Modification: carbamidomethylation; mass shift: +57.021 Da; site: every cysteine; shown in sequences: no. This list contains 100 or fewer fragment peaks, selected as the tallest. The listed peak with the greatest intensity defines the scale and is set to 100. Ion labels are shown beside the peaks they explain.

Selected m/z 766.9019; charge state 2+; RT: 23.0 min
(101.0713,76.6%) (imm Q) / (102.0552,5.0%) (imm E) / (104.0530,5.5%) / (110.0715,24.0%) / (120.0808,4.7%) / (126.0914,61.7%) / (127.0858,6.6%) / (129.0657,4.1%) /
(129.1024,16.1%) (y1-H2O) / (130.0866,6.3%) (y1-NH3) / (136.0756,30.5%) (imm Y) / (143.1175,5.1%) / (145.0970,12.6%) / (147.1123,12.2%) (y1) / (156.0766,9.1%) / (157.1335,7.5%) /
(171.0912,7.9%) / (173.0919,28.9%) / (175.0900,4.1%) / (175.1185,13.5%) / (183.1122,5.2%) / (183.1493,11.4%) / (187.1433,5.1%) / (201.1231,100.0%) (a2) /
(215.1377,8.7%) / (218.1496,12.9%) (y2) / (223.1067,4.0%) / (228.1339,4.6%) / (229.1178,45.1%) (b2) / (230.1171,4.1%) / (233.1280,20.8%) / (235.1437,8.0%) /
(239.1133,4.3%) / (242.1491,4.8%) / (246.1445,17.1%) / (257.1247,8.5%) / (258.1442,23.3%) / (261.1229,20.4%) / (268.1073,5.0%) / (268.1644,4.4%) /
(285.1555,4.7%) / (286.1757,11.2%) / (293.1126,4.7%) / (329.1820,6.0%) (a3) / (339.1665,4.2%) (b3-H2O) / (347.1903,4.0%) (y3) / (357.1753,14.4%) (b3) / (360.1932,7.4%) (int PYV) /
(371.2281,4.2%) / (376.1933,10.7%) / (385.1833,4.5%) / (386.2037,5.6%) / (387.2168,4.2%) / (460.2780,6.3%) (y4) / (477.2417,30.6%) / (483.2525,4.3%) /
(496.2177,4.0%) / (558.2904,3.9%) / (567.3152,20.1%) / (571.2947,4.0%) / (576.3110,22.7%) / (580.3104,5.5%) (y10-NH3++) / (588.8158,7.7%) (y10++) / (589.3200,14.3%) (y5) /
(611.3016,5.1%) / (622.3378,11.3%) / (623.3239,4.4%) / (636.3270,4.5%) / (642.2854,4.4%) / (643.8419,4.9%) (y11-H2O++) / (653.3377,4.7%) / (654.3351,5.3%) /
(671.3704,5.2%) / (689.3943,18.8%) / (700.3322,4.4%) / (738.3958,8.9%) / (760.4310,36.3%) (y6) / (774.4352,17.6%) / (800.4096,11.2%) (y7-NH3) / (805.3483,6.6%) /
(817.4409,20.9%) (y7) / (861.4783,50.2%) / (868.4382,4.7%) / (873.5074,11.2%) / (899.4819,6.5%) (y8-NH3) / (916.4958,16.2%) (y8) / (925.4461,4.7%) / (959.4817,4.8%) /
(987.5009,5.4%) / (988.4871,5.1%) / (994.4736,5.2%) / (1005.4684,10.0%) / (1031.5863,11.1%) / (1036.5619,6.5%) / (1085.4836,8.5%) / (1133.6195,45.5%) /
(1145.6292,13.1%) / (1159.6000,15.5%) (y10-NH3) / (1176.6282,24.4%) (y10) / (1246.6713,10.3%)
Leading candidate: DLQPYVGK(+43.01)ELEAK
ID confidence: fairly confident
Modifications: carbamylation on K8
Bonds covered: 10 of 12
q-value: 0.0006
Source protein: Small ribosomal subunit protein bS1 (rpsA, Q9S2K5)
Protein positions: 163-175
Observed mass: 1531.789 Da

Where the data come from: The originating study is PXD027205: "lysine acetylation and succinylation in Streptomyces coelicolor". The biological source of the sample is Streptomyces coelicolor. Sample conditions: strain: M145; material: mycelium cells; medium: TSB with 50 mM glucose; time: log phase, 2 days. The digesting enzyme was trypsin. Instrument = Q Exactive HF-X; fragmentation = HCD.